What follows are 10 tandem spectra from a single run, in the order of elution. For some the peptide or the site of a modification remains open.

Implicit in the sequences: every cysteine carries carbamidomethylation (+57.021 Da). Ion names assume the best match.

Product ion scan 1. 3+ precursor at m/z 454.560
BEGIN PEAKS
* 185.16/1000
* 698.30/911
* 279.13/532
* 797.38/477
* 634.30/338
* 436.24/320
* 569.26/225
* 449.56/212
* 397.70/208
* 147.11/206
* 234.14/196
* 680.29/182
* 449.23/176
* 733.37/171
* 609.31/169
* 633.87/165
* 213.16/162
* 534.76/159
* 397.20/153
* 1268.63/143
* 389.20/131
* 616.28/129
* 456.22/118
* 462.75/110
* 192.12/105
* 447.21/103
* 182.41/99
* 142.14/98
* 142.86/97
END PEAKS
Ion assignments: -
Leading candidate: no reliable match
Neutral mass: 1360.658 Da

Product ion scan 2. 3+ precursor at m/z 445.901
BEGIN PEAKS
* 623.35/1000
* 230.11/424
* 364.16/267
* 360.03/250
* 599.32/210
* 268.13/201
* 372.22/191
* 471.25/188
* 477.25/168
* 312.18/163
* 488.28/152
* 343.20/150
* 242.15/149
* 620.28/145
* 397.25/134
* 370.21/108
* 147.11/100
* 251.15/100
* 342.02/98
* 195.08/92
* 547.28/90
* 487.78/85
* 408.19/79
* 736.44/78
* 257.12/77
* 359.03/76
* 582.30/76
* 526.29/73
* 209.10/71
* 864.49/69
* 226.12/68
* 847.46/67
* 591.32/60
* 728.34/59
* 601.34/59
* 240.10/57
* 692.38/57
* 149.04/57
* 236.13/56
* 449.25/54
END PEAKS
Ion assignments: 147.11: y1; 547.28: y5; 449.25: b4; 692.38: b6
Leading candidate: AYITRSPVDEGK
Posterior probability: 0.50
Not ruled out: none
Neutral mass: 1334.681 Da

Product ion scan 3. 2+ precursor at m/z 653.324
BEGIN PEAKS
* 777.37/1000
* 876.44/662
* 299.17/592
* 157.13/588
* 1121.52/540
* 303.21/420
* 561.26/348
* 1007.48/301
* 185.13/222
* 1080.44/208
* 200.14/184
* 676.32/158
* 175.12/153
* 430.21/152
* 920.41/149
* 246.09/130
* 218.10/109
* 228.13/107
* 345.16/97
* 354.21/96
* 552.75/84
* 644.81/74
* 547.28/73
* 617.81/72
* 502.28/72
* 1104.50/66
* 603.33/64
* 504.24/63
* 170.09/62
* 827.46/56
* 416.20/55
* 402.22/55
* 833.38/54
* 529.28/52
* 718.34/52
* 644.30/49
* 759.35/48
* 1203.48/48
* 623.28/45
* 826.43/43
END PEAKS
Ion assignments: -
Leading candidate: no confident match
Neutral mass: 1304.633 Da

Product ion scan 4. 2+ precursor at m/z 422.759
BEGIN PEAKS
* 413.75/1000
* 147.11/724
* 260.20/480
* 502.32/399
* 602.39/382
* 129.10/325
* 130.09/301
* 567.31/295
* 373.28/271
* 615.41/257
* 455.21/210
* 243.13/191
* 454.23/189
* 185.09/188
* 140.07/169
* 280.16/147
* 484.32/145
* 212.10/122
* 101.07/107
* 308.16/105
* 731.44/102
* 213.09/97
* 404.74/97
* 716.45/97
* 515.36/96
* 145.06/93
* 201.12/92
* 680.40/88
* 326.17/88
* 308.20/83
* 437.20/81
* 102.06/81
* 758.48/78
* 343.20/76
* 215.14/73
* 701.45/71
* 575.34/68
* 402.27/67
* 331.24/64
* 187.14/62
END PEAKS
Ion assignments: -
Leading candidate: unknown
Neutral mass: 843.503 Da

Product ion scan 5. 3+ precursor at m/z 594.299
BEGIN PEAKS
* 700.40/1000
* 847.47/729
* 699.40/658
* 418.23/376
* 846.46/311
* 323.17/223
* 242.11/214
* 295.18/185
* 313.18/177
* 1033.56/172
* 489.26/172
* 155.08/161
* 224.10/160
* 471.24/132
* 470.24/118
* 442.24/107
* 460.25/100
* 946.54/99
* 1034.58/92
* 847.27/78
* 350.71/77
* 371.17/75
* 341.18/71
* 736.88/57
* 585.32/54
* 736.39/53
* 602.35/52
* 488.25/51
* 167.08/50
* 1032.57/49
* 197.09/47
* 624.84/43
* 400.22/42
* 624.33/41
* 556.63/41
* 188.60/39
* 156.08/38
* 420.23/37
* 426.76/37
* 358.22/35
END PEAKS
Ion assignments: -
Leading candidate: unidentified
Neutral mass: 1779.875 Da

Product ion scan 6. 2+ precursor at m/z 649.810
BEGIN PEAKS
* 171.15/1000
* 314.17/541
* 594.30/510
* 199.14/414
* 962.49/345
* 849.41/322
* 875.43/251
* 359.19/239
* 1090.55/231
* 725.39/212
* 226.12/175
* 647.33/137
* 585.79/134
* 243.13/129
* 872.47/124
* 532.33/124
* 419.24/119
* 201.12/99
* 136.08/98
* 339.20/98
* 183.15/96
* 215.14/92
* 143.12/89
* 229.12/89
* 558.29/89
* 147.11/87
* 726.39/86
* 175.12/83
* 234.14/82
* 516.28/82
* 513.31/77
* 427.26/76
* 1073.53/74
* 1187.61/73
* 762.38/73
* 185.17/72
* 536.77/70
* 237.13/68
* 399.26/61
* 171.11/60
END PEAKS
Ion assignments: -
Leading candidate: no confident match
Neutral mass: 1297.605 Da

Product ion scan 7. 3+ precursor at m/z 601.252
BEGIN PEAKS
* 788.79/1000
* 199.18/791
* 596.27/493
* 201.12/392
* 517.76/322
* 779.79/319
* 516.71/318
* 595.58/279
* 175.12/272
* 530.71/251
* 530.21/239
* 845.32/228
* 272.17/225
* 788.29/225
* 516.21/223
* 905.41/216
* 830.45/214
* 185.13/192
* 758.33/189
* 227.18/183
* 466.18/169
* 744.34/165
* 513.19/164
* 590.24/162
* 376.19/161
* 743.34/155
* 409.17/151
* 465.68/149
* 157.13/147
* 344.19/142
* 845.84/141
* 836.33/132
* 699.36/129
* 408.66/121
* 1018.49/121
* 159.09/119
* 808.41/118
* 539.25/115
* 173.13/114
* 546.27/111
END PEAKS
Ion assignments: -
Leading candidate: unassigned
Neutral mass: 1800.734 Da

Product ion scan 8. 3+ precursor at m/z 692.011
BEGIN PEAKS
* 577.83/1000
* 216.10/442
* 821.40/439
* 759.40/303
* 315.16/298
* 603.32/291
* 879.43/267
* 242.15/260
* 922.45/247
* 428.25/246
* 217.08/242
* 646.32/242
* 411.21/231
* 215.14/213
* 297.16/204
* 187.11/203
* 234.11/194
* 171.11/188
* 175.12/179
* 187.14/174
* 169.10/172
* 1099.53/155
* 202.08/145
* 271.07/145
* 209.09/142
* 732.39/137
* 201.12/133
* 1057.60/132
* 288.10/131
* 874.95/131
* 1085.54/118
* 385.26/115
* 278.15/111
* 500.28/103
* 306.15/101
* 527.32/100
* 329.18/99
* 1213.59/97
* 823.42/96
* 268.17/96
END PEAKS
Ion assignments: -
Leading candidate: unassigned
Neutral mass: 2073.011 Da

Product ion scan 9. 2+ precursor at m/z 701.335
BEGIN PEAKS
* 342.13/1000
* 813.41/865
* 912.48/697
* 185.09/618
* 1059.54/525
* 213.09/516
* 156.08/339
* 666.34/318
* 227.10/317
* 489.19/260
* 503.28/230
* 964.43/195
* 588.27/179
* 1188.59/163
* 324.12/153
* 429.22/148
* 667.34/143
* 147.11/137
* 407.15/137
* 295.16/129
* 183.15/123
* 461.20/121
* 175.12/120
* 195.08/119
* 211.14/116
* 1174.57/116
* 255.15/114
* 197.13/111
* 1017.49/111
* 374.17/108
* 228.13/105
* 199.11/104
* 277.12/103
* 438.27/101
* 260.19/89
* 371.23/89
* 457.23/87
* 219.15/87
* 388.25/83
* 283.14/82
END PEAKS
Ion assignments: -
Leading candidate: no peptide assigned
Neutral mass: 1400.655 Da
Seems to contain ions of: DPEFVFYDQLK (2+, m/z 700.84): 147.11: y1; 213.09: b2; 260.19: y2; 342.13: b3; 388.25: y3; 489.19: b4; 503.28: y4; 588.27: b5; 666.34: y5; 813.41: y6; 912.48: y7; 1188.59: y9

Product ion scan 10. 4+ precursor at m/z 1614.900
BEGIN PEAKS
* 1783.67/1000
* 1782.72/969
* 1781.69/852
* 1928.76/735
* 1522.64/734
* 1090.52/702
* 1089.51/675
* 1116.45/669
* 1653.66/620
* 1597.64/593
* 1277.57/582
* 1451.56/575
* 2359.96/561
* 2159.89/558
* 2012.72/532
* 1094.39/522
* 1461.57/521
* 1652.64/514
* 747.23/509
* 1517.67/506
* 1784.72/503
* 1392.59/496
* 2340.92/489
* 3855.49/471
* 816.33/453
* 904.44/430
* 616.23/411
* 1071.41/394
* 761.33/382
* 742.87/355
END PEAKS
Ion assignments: -
Leading candidate: no reliable match
Neutral mass: 6455.571 Da

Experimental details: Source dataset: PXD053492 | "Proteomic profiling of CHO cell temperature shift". This one is from Cricetulus griseus. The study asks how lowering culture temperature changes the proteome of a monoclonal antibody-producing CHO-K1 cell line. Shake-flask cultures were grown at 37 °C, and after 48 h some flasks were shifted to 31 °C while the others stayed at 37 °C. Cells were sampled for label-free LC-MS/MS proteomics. Sample conditions: strain: CHO-K1 (monoclonal antibody producing); material: cells; medium: SFM-II; treatment: temperature shift to 31 °C. Proteins were digested with trypsin. Fragmentation: HCD; instrument: Orbitrap Eclipse.